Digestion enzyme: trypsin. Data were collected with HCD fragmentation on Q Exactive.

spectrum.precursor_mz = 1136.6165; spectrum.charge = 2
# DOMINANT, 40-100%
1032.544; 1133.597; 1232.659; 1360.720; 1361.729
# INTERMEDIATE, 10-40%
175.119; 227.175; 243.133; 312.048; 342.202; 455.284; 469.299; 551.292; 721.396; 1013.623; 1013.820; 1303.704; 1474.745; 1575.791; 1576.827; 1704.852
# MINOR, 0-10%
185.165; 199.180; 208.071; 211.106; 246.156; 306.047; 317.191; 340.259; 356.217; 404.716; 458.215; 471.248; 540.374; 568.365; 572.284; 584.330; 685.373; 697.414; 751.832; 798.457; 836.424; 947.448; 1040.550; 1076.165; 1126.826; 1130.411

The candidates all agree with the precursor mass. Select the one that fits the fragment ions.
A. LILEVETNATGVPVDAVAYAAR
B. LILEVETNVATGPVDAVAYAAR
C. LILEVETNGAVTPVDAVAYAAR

Choice C (LILEVETNGAVTPVDAVAYAAR). b and y ions matched to peaks: 17 for A, 17 for B and 21 for C.

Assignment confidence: 99%
Matched peaks:
y1+: 175.119
a2+: 199.180
b2+: 227.175
internal LE: 243.133
y2+: 246.156
y3+: 317.191
b3+: 340.259
internal LEV: 342.202
internal ILE: 356.217
internal ILEV: 455.284
b4+: 469.299
a5+: 540.374
y5+: 551.292
b5+: 568.365
b6+: 697.414
y7+: 721.396
b7+: 798.457
y8+: 836.424
y10+: 1032.544
b10+: 1040.550
y11+: 1133.597
y12+: 1232.659
y13+: 1303.704
y14+: 1360.720
y14+ iso1: 1361.729
y15+: 1474.745
y16+: 1575.791
y17+: 1704.852